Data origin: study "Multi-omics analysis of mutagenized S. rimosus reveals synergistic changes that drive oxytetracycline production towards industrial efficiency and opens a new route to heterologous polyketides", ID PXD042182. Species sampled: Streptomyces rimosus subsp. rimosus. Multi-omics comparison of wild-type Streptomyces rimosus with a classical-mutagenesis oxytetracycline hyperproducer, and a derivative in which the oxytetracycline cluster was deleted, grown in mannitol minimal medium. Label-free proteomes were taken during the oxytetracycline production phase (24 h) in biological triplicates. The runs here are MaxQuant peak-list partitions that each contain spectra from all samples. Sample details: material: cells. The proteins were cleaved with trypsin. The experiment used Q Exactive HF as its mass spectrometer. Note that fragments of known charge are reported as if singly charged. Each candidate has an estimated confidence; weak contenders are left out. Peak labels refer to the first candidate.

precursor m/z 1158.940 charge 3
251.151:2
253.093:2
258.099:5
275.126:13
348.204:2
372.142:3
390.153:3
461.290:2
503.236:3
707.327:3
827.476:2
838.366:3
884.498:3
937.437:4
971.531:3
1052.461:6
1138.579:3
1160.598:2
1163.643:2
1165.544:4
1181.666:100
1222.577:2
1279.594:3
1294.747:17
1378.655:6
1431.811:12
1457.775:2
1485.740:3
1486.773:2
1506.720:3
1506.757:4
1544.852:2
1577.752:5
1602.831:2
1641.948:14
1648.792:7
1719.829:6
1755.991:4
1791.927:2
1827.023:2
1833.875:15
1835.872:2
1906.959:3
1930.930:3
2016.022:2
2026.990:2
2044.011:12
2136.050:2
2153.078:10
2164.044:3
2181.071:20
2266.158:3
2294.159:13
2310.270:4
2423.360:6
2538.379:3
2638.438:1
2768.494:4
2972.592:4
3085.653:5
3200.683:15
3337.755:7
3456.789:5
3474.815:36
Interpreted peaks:
| m/z | ion |
|---|---|
| 827.476 | y8 |
| 884.498 | y9 +G |
| 971.531 | y10 +S |
| 1181.666 | y12 +PL |
| 1294.747 | y13 +I |
| 1431.811 | y14 +H |
| 1641.948 | y16 +PL |
| 1755.991 | y17 +N |
| 1827.023 | y18 +A |
| 2310.270 | y24 |
| 2423.360 | y25 +L |
| 2538.379 | y26 +D |
| 2768.494 | y28 +MV |
| 2972.592 | y30 +GF |
| 3085.653 | y31 +L |
| 3200.683 | y32 +D |
| 3337.755 | y33 +H |
| 275.126 | b2 +HH |
| 390.153 | b3 +D |
| 503.236 | b4 +L |
| 707.327 | b6 +GF |
| 838.366 | b7 +M |
| 937.437 | b8 +V |
| 1052.461 | b9 +D |
| 1165.544 | b10 +L |
| 1222.577 | b11 +G |
| 1279.594 | b12 +G |
| 1378.655 | b13 +V |
| 1506.720 | b14 +Q |
| 1577.752 | b15 +A |
| 1648.792 | b16 +A |
| 1719.829 | b17 +A |
| 1833.875 | b18 +N |
| 1930.930 | b19 +P |
| 2044.011 | b20 +L |
| 2181.071 | b21 +H |
| 2294.159 | b22 +I |
| 372.142 | b3-H2O |
| 2026.990 | b20-NH3 |
| 2164.044 | b21-NH3 |
| 1138.579 | b22-H2O 2+ |
| 1506.757 | b30-NH3 2+ |
| 2016.022 | a20 |
| 2153.078 | a21 |
| 2266.158 | a22 |
| 3474.815 | precursor |
| 251.151 | int(LH) |
| 253.093 | int(HD) |
| 348.204 | int(PLH) |
| 461.290 | int(PLHI) |
Plausible peptides:
1) HHDLGFMVDLGGVQAAANPLHIPLSGPVANAVTR (99%)
PTMs: none
Elemental formula: C154H244N46O44S
Source protein: NADH dehydrogenase (ndh, A0ABY3YU93)
Position in protein: 356-389
Protein's organism: Streptomyces rimosus
Residues whose order the peaks leave open: G5-F6, P23-L24, P27-R34